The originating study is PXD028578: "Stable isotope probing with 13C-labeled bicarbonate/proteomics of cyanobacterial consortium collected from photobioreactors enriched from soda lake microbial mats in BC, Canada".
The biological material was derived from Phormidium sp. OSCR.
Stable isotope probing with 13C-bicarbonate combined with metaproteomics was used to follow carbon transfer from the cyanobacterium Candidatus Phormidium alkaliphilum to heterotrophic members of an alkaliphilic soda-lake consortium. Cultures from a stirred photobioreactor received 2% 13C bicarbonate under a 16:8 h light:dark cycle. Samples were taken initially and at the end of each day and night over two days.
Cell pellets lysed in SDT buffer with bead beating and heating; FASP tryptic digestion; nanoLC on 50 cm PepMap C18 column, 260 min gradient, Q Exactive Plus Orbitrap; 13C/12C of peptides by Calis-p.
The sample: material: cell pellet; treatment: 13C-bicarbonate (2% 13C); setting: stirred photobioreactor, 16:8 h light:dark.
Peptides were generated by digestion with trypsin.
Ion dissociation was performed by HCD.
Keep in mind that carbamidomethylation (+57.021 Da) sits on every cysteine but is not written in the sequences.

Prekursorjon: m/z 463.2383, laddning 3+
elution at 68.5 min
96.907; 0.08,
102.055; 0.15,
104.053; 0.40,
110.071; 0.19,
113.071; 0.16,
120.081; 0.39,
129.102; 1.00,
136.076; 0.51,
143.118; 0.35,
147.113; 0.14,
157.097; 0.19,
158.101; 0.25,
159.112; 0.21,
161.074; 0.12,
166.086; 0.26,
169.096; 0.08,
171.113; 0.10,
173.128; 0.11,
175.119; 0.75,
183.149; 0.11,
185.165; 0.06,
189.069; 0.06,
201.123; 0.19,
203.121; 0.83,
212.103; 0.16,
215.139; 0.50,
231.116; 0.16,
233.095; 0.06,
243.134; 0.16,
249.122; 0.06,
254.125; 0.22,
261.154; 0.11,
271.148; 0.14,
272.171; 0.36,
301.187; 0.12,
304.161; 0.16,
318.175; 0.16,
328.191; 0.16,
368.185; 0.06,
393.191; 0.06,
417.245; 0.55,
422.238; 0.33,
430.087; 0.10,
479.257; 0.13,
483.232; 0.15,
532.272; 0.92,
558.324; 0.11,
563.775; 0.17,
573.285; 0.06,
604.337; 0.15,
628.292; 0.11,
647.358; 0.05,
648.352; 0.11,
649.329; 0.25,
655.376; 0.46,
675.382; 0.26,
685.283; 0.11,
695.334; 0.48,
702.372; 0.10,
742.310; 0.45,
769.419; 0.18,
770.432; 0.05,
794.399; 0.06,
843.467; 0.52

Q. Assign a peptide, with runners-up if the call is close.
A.
  LEGMNPAASVKDR, probability 0.99

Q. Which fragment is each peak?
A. 102.055 = imm. E | 104.053 = imm. M | 175.119 = y1 | 215.139 = a2 | 243.134 = b2 | 422.238 = y8^2+ | 479.257 = y9^2+ | 573.285 = y11^2+ | 604.337 = y5 | 675.382 = y6 | 843.467 = y8

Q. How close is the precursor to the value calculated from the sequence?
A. A theoretical m/z of 463.2381 puts the error at +0.4 ppm.

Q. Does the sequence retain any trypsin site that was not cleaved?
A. 1 missed, following K11.